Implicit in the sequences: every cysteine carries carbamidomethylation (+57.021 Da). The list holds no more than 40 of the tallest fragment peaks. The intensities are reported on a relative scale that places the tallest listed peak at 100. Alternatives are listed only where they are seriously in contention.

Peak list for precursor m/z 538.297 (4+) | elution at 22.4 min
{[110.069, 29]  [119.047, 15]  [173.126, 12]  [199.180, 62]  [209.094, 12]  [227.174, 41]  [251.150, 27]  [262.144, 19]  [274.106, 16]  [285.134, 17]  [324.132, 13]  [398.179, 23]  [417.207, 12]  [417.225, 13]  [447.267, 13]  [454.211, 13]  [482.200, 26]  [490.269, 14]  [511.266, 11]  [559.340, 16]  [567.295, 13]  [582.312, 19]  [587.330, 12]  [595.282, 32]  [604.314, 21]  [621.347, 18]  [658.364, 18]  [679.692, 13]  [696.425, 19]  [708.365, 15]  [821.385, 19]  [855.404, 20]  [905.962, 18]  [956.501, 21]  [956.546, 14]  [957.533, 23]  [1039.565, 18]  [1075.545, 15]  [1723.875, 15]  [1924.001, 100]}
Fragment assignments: 262.144: y2 +DK, 559.340: y5 +IAI, 1723.875: y15, 905.962: y16++ +S, 604.314: y16+++, 1924.001: y17 +I, 679.692: y18+++ +L, 227.174: b2 +LL, 199.180: a2, 324.132: internal DAH, 398.179: internal PYH, 511.266: internal HLLM[Oxidation], 110.069: Imm-H
Best match: LLISADAHLLM[Oxidation]PYHIAIDK, very likely
Chemical formula: C99H160N24O27S
Intensity explained: 45%
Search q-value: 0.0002
Precursor neutral mass: 2149.159 Da
Order not shown by the fragments: A5-H14, I15-I17, D18-K19

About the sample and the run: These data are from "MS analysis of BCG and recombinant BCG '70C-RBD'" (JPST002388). Sample conditions: organism: Mycobacterium bovis BCG; medium: Sauton medium; extract: SDS-PAGE gel band, in-gel trypsin digest. For digestion, trypsin was used. Spectra from TripleTOF 5600.